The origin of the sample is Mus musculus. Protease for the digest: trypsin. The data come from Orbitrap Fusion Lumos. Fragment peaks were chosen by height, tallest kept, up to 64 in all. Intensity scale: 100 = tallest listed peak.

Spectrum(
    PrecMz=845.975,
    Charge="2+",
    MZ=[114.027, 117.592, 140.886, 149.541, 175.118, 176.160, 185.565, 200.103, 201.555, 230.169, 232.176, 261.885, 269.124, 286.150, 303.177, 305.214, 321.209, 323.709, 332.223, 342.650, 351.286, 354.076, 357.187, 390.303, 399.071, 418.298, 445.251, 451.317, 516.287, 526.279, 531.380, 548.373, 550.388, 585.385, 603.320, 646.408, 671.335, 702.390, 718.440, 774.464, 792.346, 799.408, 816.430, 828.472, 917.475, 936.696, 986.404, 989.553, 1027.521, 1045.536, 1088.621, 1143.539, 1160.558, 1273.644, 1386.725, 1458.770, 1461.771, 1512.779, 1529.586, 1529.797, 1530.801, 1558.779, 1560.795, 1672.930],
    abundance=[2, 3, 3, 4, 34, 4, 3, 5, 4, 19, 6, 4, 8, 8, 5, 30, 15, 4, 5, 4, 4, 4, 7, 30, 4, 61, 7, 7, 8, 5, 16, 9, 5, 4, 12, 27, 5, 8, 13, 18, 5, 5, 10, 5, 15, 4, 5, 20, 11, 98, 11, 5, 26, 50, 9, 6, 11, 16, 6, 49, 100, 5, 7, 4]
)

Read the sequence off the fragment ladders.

Converting the precursor at m/z 845.975 (2+) to neutral mass gives 1689.935 Da.

Start at 19.018 (water plus a proton) and follow the y series from the C-terminus:
y1 175.118: +156.100 = R
y2 303.177: +128.059 = Q
y4 445.251: +142.074 = possibly A + A
y5 516.287: +71.036 = A
y6 603.320: +87.033 = S
y7 702.390: +99.070 = V
y8 816.430: +114.040 = N
y9 917.475: +101.045 = T
y10 1045.536: +128.061 = Q
y11 1160.558: +115.022 = D
y12 1273.644: +113.086 = L/I
Remaining mass between the last y ion and MH+: 417.30 = L/I with the terminal +304.21

b series, read from the N-terminus, starting from a proton (1.007):
b1 418.298: +417.291 = L/I with the terminal +304.21
b2 531.380: +113.082 = L/I
b3 646.408: +115.028 = D
b4 774.464: +128.056 = Q
b6 989.553: +215.089 = a gap consistent with N + T, or Q + S
b7 1088.621: +99.068 = V

That gives [TMTpro]-LLDQTNVSA{142.074}QR; these steps do not settle the rest. Each L may be isoleucine.

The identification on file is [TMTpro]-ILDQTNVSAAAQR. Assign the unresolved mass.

142.074: AA, 142.074 by calculation
The whole peptide comes to 1689.933 Da, against 1689.935 measured.

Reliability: near certain, 99%
Fragment assignments: y1 175.118, y2 303.177, y4 445.251, y5 516.287, y6 603.320, y7 702.390, y8 816.430, y9 917.475, y10 1045.536, y11 1160.558, y12 1273.644, b1 418.298, b2 531.380, b3 646.408, b4 774.464, b6 989.553, b7 1088.621, y2-NH3 286.150, y3-NH3 357.187, y8-NH3 799.408, y10-H2O 1027.521, y11-NH3 1143.539, a1 390.303, AQ internal 200.103, cleaved tag 305.214